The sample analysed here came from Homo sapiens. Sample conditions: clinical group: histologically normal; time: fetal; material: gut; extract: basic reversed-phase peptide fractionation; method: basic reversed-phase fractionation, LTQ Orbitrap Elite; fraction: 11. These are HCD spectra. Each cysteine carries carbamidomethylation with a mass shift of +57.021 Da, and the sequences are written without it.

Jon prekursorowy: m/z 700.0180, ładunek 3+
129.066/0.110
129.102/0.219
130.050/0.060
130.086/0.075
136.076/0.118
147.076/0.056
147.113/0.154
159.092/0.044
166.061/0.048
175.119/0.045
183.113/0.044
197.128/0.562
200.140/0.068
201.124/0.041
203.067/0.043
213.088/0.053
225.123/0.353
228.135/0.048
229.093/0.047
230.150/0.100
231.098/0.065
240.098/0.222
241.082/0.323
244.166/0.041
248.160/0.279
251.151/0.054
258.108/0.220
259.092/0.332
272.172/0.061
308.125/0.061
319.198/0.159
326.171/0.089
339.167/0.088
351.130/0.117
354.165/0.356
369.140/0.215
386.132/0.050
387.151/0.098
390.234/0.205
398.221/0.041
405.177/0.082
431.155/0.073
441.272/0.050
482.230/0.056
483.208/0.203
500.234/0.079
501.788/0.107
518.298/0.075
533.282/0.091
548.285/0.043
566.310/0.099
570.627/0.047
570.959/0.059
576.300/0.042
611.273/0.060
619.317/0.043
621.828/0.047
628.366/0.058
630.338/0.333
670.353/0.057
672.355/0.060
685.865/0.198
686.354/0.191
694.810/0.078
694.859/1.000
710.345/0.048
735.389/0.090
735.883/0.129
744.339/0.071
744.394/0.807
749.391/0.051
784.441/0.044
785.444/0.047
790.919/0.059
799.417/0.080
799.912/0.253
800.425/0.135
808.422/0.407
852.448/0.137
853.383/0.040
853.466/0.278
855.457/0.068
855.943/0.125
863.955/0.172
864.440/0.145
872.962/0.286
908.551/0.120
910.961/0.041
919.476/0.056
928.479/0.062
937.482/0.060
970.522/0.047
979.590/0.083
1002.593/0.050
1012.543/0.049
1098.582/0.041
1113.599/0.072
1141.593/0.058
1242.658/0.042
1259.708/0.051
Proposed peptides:
1) (-17.03)-QLEEQVEQEAREKQAATK	very strong
Calculated mass: 2097.0338 Da | Precursor mass error: -0.8 ppm | Share of listed intensity explained: 61% | Stretches of unproven order: Q1-L2, A10-K13
Assignments: 129.10 y1-18 | 130.09 y1-17 | 147.11 y1 | 197.13 a2 | 200.14 internal-QV-28 | 225.12 b2 | 228.14 internal-QV | 230.15 y2-18 | 231.10 internal-EE-28 | 240.10 internal-EQ-18 | 241.08 internal-EE-18 | 248.16 y2 | 258.11 internal-EQ | 259.09 internal-EE | 319.20 y3 | 326.17 a3 | 354.17 b3 | 369.14 internal-EEQ-18 | 387.15 internal-EEQ | 390.23 y4 | 483.21 b4 | 500.23 internal-LEEQ | 501.79 y9^2+ | 518.30 y5 | 566.31 y10^2+ | 621.83 y11-17^2+ | 630.34 y11^2+ | 694.86 y12^2+ | 735.39 y13-18^2+ | 735.88 y13-17^2+ | 744.39 y13^2+ | 799.42 y14-18^2+ | 799.91 y14-17^2+ | 808.42 y14^2+ | 1113.60 y10-18